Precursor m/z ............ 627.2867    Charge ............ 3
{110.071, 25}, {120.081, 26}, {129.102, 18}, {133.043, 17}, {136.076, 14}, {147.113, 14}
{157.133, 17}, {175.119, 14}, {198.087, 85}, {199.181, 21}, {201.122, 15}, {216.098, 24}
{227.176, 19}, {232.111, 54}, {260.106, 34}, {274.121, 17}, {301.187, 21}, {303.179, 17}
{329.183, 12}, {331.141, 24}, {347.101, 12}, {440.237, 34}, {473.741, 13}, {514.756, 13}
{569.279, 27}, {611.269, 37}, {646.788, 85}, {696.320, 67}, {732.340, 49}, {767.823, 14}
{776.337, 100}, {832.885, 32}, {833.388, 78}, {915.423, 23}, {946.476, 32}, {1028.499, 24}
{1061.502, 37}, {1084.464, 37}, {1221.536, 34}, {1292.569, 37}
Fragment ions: y1 175.119 | y2 303.179 | y3 440.237 | y4 569.279 | y5 732.340 | y6 833.388 | y7 946.476 | y7++ 473.741 | y8 1061.502 | y9 1221.536 | y9++ 611.269 | y10 1292.569 | y10++ 646.788 | y11++ 696.320 | y12++ 776.337 | y13++ 832.885 | b3 216.098 | b4 329.183 | y12-NH3++ 767.823 | b3-H2O 198.087 | a4 301.187 | internal C[Carbamidomethyl]V-CO 232.111 | internal C[Carbamidomethyl]V 260.106 | internal LC[Carbamidomethyl] 274.121 | internal C[Carbamidomethyl]VA 331.141 | internal AC[Carbamidomethyl]D 347.101 | H immonium 110.071 | C(cam) immonium 133.043 | Y immonium 136.076
Candidates:
* GSALC[Carbamidomethyl]VAC[Carbamidomethyl]DLTYEHQR (99%)
Matched intensity: 82%
Precursor neutral mass: 1878.838 Da
Peptide ends: one end was not made by the enzyme
Order taken from the database: G1-A3

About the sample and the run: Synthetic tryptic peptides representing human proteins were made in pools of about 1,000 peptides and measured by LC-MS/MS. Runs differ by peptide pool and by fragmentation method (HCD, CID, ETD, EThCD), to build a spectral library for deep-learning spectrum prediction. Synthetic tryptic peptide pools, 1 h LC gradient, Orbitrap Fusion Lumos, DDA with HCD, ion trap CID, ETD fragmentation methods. Dissociation method: HCD. The peptides are synthetic standards.